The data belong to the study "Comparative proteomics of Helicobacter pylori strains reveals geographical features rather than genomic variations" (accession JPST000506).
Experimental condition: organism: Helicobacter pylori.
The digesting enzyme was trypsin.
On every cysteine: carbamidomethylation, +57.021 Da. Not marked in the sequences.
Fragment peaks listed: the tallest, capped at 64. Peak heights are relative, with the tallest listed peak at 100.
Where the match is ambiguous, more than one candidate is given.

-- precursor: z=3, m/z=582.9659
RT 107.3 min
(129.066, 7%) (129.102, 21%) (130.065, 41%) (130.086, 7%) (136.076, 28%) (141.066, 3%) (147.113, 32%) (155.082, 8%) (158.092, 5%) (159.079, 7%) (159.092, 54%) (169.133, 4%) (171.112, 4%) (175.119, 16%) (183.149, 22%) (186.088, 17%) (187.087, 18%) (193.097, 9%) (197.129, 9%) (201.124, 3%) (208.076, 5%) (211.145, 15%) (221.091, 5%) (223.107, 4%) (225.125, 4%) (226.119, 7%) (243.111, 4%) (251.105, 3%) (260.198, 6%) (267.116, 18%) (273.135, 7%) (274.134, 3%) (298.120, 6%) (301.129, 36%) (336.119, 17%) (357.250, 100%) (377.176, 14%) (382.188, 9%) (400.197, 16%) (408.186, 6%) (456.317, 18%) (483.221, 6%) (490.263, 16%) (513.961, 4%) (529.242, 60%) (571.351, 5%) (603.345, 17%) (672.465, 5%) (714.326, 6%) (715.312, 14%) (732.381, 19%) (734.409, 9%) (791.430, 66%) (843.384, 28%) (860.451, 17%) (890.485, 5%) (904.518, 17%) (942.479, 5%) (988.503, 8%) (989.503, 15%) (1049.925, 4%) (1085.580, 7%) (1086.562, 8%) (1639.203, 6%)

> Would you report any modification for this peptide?
The answer is no.

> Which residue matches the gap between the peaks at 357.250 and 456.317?
Observed 99.067, residue mass 99.068, matched to valine (V).

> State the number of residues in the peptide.
The peptide has 14 residues.

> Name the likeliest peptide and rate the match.
HYVEWQIGYDVPIK
Confidence in the match: confident, 99%

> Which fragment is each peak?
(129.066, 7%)[unassigned] (129.102, 21%)[y1-H2O] (130.065, 41%)[unassigned] (130.086, 7%)[y1-NH3] (136.076, 28%)[imm. Y] (141.066, 3%)[unassigned] (147.113, 32%)[y1] (155.082, 8%)[unassigned] (158.092, 5%)[unassigned] (159.079, 7%)[unassigned] (159.092, 54%)[imm. W] (169.133, 4%)[int VP-CO] (171.112, 4%)[int IG] (175.119, 16%)[unassigned] (183.149, 22%)[int PI-CO] (186.088, 17%)[unassigned] (187.087, 18%)[unassigned] (193.097, 9%)[int GY-CO] (197.129, 9%)[int VP] (201.124, 3%)[unassigned] (208.076, 5%)[unassigned] (211.145, 15%)[int PI] (221.091, 5%)[int GY] (223.107, 4%)[unassigned] (225.125, 4%)[unassigned] (226.119, 7%)[unassigned] (243.111, 4%)[unassigned] (251.105, 3%)[unassigned] (260.198, 6%)[y2] (267.116, 18%)[unassigned] (273.135, 7%)[a2] (274.134, 3%)[unassigned] (298.120, 6%)[unassigned] (301.129, 36%)[b2] (336.119, 17%)[int GYD] (357.250, 100%)[y3] (377.176, 14%)[unassigned] (382.188, 9%)[b3-H2O] (400.197, 16%)[b3] (408.186, 6%)[unassigned] (456.317, 18%)[y4] (483.221, 6%)[unassigned] (490.263, 16%)[unassigned] (513.961, 4%)[unassigned] (529.242, 60%)[b4] (571.351, 5%)[y5] (603.345, 17%)[unassigned] (672.465, 5%)[unassigned] (714.326, 6%)[unassigned] (715.312, 14%)[b5] (732.381, 19%)[unassigned] (734.409, 9%)[y6] (791.430, 66%)[y7] (843.384, 28%)[b6] (860.451, 17%)[unassigned] (890.485, 5%)[unassigned] (904.518, 17%)[y8] (942.479, 5%)[unassigned] (988.503, 8%)[unassigned] (989.503, 15%)[unassigned] (1049.925, 4%)[unassigned] (1085.580, 7%)[unassigned] (1086.562, 8%)[unassigned] (1639.203, 6%)[unassigned]

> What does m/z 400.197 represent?
The peak at m/z 400.197 is assigned to b3, which represents the first 3 residues (HYV), charge 1+.